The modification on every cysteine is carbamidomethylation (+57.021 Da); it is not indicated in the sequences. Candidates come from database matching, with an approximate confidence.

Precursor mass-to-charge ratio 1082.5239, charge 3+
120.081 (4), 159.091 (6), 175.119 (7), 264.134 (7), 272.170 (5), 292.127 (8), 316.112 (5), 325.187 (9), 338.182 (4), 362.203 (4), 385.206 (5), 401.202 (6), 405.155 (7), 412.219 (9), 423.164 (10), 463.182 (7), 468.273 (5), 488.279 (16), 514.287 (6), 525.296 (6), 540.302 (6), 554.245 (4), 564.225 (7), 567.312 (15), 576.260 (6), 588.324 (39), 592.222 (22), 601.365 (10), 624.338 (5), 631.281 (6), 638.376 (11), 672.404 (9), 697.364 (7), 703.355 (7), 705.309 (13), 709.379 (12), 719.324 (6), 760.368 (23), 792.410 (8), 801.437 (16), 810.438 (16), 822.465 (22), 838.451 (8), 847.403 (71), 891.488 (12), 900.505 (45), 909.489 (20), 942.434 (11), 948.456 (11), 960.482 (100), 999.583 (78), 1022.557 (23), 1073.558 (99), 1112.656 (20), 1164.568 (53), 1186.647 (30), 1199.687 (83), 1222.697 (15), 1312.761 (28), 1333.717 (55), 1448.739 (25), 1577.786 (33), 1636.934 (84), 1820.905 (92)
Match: QYMWLFDEALQSGVEDFLILSGDHLYR, 99%
Mass error: -1.3 ppm
Intensity explained: 48%
Cleavages seen: 15 of 26
Protein: glucose-1-phosphate adenylyltransferase (PPAR00522_LOCUS19356, A0A7S0VIV1)
Location: 188-214
Neutral mass: 3244.550 Da
Order taken from the database: Q1-Y2, W4-Q11, S12-V14, H24-L25
Assigned peaks: immonium F (120.081); immonium W (159.091); y1 (175.119); a2 (264.134); b2 (292.127); DEA internal (316.112); y2 (338.182); b3-H2O (405.155); b3 (423.164); FDEA internal (463.182); y4 (588.324); b4-NH3 (592.222); y5 (703.355); b5-NH3 (705.309); y6 (760.368); y7 (847.403); y8 (960.482); y9 (1073.558); y10 (1186.647); y11 (1333.717); y12 (1448.739); y13 (1577.786); y16 (1820.905)

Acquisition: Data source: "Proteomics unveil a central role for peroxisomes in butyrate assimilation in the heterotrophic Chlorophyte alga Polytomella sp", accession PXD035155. The sample was obtained from Polytomella sp. SAG 198.80. Sample conditions: strain: SAG 198.80; material: cells; medium: HBP medium with butyrate (1 gC/L); time: exponential growth phase. The protease used was trypsin. Instrument | Q Exactive HF.